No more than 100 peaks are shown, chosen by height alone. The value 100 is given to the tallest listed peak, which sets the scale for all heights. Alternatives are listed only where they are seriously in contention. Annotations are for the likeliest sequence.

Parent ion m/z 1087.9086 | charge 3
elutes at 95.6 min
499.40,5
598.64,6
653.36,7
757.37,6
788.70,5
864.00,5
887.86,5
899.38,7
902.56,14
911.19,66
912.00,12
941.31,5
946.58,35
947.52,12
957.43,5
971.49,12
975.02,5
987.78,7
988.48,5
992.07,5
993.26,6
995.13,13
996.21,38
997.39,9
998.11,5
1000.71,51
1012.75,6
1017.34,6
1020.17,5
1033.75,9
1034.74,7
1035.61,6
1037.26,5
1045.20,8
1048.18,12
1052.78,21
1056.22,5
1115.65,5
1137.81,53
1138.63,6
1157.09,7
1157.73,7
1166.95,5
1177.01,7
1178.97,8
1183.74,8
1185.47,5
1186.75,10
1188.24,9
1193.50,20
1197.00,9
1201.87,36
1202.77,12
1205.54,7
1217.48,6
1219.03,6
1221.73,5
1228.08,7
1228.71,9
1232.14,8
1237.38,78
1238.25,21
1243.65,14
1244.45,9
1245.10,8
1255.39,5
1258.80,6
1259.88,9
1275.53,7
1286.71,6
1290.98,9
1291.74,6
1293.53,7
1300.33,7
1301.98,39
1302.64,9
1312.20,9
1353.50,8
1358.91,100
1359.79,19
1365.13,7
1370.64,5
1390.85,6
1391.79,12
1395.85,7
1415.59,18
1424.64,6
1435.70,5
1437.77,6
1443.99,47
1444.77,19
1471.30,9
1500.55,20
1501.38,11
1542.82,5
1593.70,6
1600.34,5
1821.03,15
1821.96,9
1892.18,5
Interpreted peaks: y6 653.36; y9 +TFV 1000.71; y10 +D 1115.65; y11 +K 1243.65; y12 +F 1390.85; y15 +PFW 1821.03; y15++ 911.19; y16 +A 1892.18; y16++ 946.58; y17++ +V 996.21; y18++ +I 1052.78; y20++ +LG 1137.81; y21++ +Q 1201.87; y22++ +A 1237.38; y23++ +E 1301.98; y24++ +N 1358.91; y25++ +L 1415.59; y26++ +G 1443.99; y27++ +I 1500.55; y28+++ +V 1033.75; b9 988.48; b9-NH3 971.49; y11 13C 1244.45; y15 13C 1821.96
Best candidate: YVIGLNEAQLGIVAPFWFKDTFVNAVGHR
Estimated probability: 99%
Modified residues: none
Precursor error: -2.9 ppm
Matched intensity: 54%
Bond coverage: 18 of 28
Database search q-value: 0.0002
From protein: Enoyl-CoA delta isomerase 1, mitochondrial (ECI1, A0A8V0YYX3)
Location: 208-236
Precursor neutral mass: 3260.704 Da

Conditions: Taxonomy: Gallus gallus. Experimental condition: material: spermatozoa. Protease used: trypsin. Data were collected on LTQ Orbitrap Velos. Fragment m/z values are accurate only to about 0.5.